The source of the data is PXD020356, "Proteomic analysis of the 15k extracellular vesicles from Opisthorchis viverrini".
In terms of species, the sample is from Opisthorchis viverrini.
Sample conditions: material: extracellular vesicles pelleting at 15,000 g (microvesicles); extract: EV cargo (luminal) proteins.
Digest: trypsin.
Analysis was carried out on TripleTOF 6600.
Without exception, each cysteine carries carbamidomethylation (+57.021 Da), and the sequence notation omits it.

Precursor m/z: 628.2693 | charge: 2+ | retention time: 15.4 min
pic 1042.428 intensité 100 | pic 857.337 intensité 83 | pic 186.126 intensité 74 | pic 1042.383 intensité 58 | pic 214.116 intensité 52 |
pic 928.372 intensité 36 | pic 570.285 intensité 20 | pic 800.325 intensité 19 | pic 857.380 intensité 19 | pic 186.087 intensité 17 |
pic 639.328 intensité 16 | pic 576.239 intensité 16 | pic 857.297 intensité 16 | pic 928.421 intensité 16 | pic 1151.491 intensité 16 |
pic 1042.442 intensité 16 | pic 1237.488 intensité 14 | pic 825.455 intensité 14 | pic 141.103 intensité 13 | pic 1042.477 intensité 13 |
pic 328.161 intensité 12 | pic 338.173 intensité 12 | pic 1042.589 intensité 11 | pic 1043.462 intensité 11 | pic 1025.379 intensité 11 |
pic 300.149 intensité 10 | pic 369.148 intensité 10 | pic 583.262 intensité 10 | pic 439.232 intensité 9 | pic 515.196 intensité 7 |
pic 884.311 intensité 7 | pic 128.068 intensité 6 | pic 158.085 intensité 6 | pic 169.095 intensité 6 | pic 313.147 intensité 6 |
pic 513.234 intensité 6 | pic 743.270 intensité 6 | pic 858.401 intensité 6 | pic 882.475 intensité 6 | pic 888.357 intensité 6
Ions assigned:
- 583.26: y4
- 800.33: y6 +GC
- 857.34: y7 +G
- 928.37: y8 +A
- 1042.43: y9 +N
- 214.12: b2 +NV
- 328.16: b3 +N
- 513.23: b6 +AGG
- 1025.38: y9-NH3
- 186.13: a2
- 186.09: internal NA
Proposed peptide: NVNAGGCMNYR (confidence 99%)
PTMs: only the fixed ones | Elemental formula: C49H78N18O17S2 | Theoretical neutral mass: 1254.5234 Da | Explained intensity: 53% | Backbone bonds with an ion: 6 of 10 | Protein: Calpain family cysteine protease (T265_14214, A0A074ZHY8) | Protein's organism: Opisthorchis viverrini | Observed mass: 1254.524 Da | Order not fixed by the main ion series: N1-V2, M8-R11